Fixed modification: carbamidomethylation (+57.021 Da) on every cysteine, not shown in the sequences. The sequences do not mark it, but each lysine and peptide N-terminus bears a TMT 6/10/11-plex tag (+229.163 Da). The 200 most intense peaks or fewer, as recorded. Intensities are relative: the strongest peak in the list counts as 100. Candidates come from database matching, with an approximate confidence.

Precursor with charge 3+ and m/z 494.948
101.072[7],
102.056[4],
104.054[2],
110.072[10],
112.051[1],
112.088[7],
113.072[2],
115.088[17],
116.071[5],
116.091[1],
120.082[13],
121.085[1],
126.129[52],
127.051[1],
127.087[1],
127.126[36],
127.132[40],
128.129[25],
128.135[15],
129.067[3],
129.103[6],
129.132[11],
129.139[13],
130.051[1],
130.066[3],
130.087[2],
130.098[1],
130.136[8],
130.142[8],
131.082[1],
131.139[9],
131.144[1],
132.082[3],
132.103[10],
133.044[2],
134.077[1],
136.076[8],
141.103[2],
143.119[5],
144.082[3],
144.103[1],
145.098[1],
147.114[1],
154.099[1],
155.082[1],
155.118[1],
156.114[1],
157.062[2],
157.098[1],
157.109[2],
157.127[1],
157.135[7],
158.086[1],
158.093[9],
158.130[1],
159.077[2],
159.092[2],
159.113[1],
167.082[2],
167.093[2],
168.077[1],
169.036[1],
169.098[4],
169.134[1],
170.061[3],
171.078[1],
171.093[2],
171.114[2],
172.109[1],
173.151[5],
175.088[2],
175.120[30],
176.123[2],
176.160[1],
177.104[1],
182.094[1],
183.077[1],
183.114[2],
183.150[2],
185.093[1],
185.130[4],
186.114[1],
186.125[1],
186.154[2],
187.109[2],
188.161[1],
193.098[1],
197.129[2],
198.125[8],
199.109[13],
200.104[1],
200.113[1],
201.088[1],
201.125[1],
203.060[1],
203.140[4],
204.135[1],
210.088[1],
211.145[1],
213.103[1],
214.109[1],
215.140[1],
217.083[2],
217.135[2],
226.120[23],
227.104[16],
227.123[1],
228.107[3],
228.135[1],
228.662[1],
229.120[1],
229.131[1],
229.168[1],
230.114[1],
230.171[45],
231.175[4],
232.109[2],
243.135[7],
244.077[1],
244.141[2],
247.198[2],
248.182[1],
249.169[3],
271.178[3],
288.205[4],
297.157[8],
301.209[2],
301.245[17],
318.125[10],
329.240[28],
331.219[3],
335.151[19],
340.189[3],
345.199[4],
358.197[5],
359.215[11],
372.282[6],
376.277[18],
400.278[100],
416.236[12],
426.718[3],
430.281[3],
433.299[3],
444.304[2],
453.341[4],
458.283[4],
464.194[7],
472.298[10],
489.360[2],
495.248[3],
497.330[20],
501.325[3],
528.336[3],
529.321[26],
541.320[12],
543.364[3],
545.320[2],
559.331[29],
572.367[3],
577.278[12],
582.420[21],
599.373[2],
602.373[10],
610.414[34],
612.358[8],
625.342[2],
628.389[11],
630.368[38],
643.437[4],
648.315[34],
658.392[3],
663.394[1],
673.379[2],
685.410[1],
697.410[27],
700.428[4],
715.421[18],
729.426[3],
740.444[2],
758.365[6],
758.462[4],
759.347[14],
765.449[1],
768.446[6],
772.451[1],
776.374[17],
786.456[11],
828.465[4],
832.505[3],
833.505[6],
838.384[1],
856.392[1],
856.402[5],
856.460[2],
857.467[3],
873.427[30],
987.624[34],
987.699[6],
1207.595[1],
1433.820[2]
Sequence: VAPIPQALECR
Match confidence: 0.99
Alternatives: none in contention
PTMs: only the fixed ones | Chemical formula: C62[13C]4H112N17[15N]O18S | Calculated mass: 1481.8227 Da | Bonds covered: 10 of 10 | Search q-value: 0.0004 | Source protein: Malate synthase (aceB, Q0K9K7) | Residues: 78-88 | Taxon: Cupriavidus necator | Measured neutral mass: 1481.822 Da | Stretches of unproven order: none
Marked peaks: 101.07 -> immonium Q; 102.06 -> immonium E; 112.09 -> immonium R-NH3; 126.13 -> reporter; 127.13 -> reporter; 127.13 -> reporter; 128.13 -> reporter; 128.14 -> reporter; 129.13 -> reporter; 129.14 -> reporter; 130.14 -> reporter; 130.14 -> reporter; 131.14 -> reporter; 131.14 -> reporter; 133.04 -> immonium C(cam); 157.11 -> y1-H2O+; 158.09 -> y1-NH3+; 168.08 -> y2++; 175.12 -> y1+; 176.12 -> y1+ isotope; 230.17 -> whole tag; 231.18 -> whole tag isotope; 297.16 -> internal PQA; 301.25 -> a1+; 318.13 -> y2-NH3+; 329.24 -> b1+; 335.15 -> y2+; 372.28 -> a2+; 400.28 -> b2+; 464.19 -> y3+; 497.33 -> b3+; 577.28 -> y4+; 582.42 -> a4+; 610.41 -> b4+; 648.32 -> y5+; 758.37 -> y6-H2O+; 759.35 -> y6-NH3+; 776.37 -> y6+; 856.40 -> y7-NH3+; 873.43 -> y7+

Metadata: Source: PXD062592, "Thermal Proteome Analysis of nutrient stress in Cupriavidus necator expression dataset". Sample from Cupriavidus necator H16. Sample details: strain: H16; material: cells. Digestion protease: trypsin. Run on Q Exactive. Where isotope peaks gave a fragment's charge, it was converted to its singly charged m/z.